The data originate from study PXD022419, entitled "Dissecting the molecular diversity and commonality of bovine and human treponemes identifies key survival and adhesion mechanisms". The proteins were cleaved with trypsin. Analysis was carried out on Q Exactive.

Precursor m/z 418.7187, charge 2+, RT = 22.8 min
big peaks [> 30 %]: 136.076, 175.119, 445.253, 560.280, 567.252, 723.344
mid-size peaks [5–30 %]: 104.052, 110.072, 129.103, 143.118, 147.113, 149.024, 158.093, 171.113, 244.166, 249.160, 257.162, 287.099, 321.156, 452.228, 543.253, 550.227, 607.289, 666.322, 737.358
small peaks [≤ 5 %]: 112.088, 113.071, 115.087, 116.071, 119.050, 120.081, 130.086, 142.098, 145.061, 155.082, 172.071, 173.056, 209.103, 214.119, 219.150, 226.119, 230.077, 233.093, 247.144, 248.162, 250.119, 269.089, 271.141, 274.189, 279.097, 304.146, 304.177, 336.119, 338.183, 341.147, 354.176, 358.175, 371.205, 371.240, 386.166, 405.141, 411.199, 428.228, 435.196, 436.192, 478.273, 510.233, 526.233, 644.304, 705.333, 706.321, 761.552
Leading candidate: IYDGNVR (prob. 99%)
PTMs: none; Intensity explained: 61%; Bonds covered: 5 of 6; Source protein: Putative sugar transporter subunit: ATP-binding component of ABC superfamily transporter (ycjV, A0A0B7H0P6); Protein positions: 12-18; Neutral mass: 835.423 Da; Residues the ladder does not order: G4-N5
Matched peaks: immonium R-NH3 at 112.088; immonium Y at 136.076; internal DG-CO at 145.061; y1-NH3+ at 158.093; internal GN at 172.071; internal DG at 173.056; y1+ at 175.119; internal NV at 214.119; a2+ at 249.160; y2-NH3+ at 257.162; internal GNV at 271.141; y2+ at 274.189; internal YD at 279.097; internal DGN at 287.099; internal YDG at 336.119; y3-NH3+ at 371.205; internal DGNV at 386.166; y4-NH3+ at 428.228; y4+ at 445.253; y5-NH3+ at 543.253; y5+ at 560.280; b6-H2O+ at 644.304; y6-H2O+ at 705.333; y6-NH3+ at 706.321; y6+ at 723.344